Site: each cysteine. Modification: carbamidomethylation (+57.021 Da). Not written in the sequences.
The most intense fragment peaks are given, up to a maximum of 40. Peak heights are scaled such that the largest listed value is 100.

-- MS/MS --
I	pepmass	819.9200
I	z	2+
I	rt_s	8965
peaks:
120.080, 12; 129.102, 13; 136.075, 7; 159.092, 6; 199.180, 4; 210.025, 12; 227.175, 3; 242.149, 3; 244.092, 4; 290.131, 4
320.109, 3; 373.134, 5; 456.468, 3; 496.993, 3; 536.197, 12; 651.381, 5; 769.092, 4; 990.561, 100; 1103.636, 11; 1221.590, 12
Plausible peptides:
1) GGEEYIPLESYLLR	probable, 90%
Chemical formula: C75H115N17O24 | Mass error: -2.8 ppm | Explained intensity: 67% | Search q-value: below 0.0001 | Protein's organism: Caenorhabditis elegans | Residues the ladder does not order: G1-E3, P7-E9, S10-R14
Annotated peaks: 136.08 immonium Y; 199.18 internal-LL-CO; 227.18 internal-LL; 244.09 b3; 373.13 b4; 536.20 b5; 651.38 y5; 990.56 y8; 1103.64 y9

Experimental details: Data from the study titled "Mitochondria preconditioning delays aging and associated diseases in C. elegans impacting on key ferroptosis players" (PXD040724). This one is from Caenorhabditis elegans. The study asks whether mild iron depletion, through frataxin silencing or the iron chelator bipyridine, protects C. elegans against hypoxia-, age- and proteotoxicity-induced neuromuscular decline, possibly by counteracting ferroptosis. Proteomics of worm lysates was used to examine the mechanism. Digest: trypsin. Mass spectrometer used: Q Exactive.